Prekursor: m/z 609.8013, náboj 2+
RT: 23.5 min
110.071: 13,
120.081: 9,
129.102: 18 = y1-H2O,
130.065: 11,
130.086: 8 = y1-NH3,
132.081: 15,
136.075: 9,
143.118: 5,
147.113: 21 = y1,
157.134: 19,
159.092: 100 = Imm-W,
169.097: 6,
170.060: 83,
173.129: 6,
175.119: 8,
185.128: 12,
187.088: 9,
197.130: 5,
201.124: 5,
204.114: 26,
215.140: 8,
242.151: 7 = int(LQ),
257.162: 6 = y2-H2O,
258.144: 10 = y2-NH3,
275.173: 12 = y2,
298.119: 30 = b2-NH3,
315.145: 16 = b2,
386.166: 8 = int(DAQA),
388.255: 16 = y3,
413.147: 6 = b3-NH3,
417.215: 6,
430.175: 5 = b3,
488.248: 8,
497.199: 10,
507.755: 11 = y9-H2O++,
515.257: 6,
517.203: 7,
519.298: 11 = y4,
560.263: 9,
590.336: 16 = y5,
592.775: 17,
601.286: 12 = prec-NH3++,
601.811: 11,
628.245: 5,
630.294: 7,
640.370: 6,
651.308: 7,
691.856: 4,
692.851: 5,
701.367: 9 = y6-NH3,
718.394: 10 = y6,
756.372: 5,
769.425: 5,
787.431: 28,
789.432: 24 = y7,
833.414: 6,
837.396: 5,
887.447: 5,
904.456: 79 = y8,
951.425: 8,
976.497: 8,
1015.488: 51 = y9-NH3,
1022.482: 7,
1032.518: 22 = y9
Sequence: WQDAQAMLQK
Certainty: 99%
Modified residues: none
Precursor error: +1.4 ppm
Matched intensity: 54%
Bond coverage: 9 of 9
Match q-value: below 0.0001
Measured neutral mass: 1217.588 Da
Residues the ladder does not order: none

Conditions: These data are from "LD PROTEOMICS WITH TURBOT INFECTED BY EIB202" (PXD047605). Species of origin: Scophthalmus maximus. The sample: material: liver lipid droplets; time: 48 hours post-injection; treatment: PBS injection (control). Protein digestion was performed with trypsin. Instrument used: Q Exactive HF. Fragmentation used: HCD.